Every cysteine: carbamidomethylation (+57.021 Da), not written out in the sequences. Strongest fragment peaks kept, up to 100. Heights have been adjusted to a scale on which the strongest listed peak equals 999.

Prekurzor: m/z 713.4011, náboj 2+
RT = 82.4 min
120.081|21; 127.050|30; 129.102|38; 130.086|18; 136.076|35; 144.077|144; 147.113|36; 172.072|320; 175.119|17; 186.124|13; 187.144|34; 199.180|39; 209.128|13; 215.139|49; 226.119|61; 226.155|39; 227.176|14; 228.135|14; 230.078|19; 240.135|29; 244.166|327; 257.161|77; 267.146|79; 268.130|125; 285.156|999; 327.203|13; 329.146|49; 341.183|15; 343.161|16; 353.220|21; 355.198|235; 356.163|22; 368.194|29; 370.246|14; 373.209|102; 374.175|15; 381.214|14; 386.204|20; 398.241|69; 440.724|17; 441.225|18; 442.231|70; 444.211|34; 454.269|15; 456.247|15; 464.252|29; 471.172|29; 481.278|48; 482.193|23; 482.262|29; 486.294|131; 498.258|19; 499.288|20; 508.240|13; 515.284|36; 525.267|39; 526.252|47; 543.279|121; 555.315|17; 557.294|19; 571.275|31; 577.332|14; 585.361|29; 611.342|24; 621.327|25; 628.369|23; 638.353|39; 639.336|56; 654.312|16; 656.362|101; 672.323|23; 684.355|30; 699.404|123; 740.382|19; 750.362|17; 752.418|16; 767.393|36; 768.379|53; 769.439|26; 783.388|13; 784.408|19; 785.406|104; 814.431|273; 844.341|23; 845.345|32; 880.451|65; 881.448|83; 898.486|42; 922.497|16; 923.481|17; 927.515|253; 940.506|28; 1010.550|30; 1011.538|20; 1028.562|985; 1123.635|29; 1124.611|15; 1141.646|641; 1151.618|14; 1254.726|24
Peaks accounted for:
147.113: y1
244.166: y2
373.209: y3
486.294: y4
585.361: y5
699.404: y6
814.431: y7
927.515: y8
1028.562: y9
1141.646: y10
1254.726: y11
172.072: b2
285.156: b3
398.241: b4
499.288: b5
940.506: b9
129.102: y1-H2O
130.086: y1-NH3
226.155: y2-H2O
355.198: y3-H2O
1010.550: y9-H2O
1011.538: y9-NH3
1123.635: y10-H2O
1124.611: y10-NH3
267.146: b3-H2O
268.130: b3-NH3
381.214: b4-NH3
481.278: b5-H2O
482.262: b5-NH3
922.497: b9-H2O
923.481: b9-NH3
144.077: a2
257.161: a3
370.246: a4
187.144: int(IT-CO)
199.180: int(LI-CO)
215.139: int(IT)
227.176: int(LI)
230.078: int(DN)
327.203: int(NVI)
329.146: int(DNV)
343.161: int(LDN)
442.231: int(LDNV)
444.211: int(TLDN)
456.247: int(NVIE)
Likeliest peptide: NGLITLDNVIEPK
Reliability: confident
Other possibilities: -
PTMs: none
Precursor mass error: +0.1 ppm
Share of listed intensity explained: 77%
Bond coverage: 11 of 12
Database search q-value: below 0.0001
Source protein: Plastid division protein PDV2 (KIW84_075564, A0A9D4VVP6)
Protein positions: 155-167
Species: Pisum sativum

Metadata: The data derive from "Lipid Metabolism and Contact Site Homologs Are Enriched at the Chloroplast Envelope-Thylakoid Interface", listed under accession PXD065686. The origin of the sample is Lathyrus oleraceus. Conditions of this sample: material: chloroplast membrane fraction; extract: sucrose gradient membrane fraction, in-gel tryptic digest. The peptides come from proteins digested with trypsin. The spectra were recorded on Orbitrap Eclipse.